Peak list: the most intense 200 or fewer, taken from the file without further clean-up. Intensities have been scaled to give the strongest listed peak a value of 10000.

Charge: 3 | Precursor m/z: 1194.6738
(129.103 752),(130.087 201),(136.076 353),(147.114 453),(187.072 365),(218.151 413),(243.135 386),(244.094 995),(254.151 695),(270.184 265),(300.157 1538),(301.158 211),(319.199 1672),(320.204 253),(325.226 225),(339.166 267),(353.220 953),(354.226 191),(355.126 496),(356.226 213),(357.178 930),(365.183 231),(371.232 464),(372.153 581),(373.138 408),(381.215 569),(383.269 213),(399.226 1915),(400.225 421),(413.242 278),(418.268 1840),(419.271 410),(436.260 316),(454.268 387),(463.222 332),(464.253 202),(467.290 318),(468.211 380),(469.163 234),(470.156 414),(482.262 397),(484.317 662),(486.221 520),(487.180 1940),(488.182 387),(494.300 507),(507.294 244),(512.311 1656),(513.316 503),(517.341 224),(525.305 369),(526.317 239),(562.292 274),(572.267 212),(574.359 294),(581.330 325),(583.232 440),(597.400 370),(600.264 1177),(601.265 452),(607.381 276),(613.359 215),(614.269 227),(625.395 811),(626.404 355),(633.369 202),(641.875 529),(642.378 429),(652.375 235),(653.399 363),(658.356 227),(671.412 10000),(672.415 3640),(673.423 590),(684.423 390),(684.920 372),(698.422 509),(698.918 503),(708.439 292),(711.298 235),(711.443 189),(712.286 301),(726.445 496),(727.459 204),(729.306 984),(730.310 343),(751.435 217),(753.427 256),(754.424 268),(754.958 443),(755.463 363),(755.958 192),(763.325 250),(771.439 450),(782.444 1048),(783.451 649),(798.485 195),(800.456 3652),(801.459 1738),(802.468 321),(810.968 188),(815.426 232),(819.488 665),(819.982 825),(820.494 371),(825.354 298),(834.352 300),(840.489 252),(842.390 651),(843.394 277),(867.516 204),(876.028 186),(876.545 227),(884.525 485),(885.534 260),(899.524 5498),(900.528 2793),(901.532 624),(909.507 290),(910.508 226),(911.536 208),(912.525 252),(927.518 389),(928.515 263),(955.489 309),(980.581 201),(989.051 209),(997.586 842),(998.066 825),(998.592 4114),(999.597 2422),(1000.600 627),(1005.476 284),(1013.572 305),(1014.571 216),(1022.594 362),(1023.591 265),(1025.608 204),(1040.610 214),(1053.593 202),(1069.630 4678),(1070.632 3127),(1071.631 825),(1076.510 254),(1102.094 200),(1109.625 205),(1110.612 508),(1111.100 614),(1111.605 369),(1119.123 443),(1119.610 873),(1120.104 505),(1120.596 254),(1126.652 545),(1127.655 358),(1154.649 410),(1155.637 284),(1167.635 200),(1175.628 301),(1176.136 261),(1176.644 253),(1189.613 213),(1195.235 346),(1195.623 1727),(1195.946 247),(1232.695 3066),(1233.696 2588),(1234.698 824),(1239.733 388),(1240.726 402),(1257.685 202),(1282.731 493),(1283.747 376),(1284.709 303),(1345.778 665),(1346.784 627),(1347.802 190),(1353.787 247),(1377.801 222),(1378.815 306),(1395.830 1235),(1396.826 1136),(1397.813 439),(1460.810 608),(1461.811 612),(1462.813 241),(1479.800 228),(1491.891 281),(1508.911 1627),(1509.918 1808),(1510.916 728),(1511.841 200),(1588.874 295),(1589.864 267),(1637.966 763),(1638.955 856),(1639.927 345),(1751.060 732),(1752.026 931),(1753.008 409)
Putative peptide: EGIVILTNSLNKIIEINEQDLYAVVEPGVVTAK 99%
Mods: none | Monoisotopic mass: 3580.9604 Da | Precursor mass error: +10.9 ppm | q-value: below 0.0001 | Organism: Nitratidesulfovibrio vulgaris | Residues the ladder does not order: E1-G2, N17-E18
Peaks accounted for: 129.103 y1-H2O; 130.087 y1-NH3; 136.076 immonium Y; 147.114 y1; 187.072 b2; 218.151 y2; 243.135 int. IE; 244.094 int. NE; 254.151 int. PGV; 270.184 int. GIV; 300.157 b3; 301.158 b3 M+1; 319.199 y3; 320.204 y3 M+1; 339.166 int. EIN-H2O; 353.220 int. PGVV; 354.226 int. PGVV M+1; 355.126 int. EQD-H2O; 357.178 int. EIN; 371.232 a4; 372.153 int. NEQ; 373.138 int. EQD; 381.215 b4-H2O; 383.269 int. GIVI; 399.226 b4; 400.225 b4 M+1; 418.268 y4; 419.271 y4 M+1; 454.268 int. PGVVT; 463.222 int. DLYA; 484.317 a5; 486.221 int. EINE; 487.180 int. NEQD; 488.182 int. NEQD M+1; 494.300 b5-H2O; 512.311 b5; 513.316 b5 M+1; 517.341 y5; 525.305 int. PGVVTA; 526.317 y11-H2O++; 574.359 y6; 597.400 a6; 607.381 b6-H2O; 625.395 b6; 626.404 b6 M+1; 641.875 b12++; 642.378 b12++ M+1; 653.399 y7-H2O; 671.412 y7; 672.415 y7 M+1; 673.423 y7 M+2; 698.422 b13++; 698.918 b13++ M+1; 708.439 b7-H2O; 726.445 b7; 754.958 b14++; 755.463 b14++ M+1; 755.958 b14++ M+2; 782.444 y8-H2O; 783.451 y8-H2O M+1; 800.456 y8; 801.459 y8 M+1; 802.468 y8 M+2; 810.968 b15-NH3++; 819.488 b15++; 840.489 b8; 867.516 b16-NH3++; 876.028 b16++; 899.524 y9; 900.528 y9 M+1; 901.532 y9 M+2; 909.507 b9-H2O; 910.508 b9-H2O M+1; 927.518 b9; 928.515 b9 M+1; 980.581 y10-H2O; 989.051 b18-NH3++; 998.592 y10; 999.597 y10 M+1; 1000.600 y10 M+2; 1022.594 b10-H2O; 1023.591 b10-H2O M+1; 1040.610 b10; 1069.630 y11; 1070.632 y11 M+1; 1071.631 y11 M+2; 1126.652 a11; 1127.655 a11 M+1; 1154.649 b11; 1232.695 y12; 1233.696 y12 M+1; 1234.698 y12 M+2; 1345.778 y13; 1346.784 y13 M+1; 1395.830 b13; 1396.826 b13 M+1; 1460.810 y14; 1461.811 y14 M+1; 1462.813 y14 M+2; 1491.891 b14-NH3; 1508.911 b14; 1509.918 b14 M+1; 1510.916 b14 M+2; 1588.874 y15; 1589.864 y15 M+1; 1637.966 b15; 1638.955 b15 M+1

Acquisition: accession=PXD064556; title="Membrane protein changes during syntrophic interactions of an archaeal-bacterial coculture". The study covers Nitratidesulfovibrio vulgaris str. Hildenborough and Methanococcus maripaludis S2. Sample details: material: whole cells; medium: CCMA medium, anaerobic, 37 °C; time: stationary phase. Protease used: trypsin. For these measurements the instrument was Orbitrap Exploris 480 and fragmentation was done by HCD.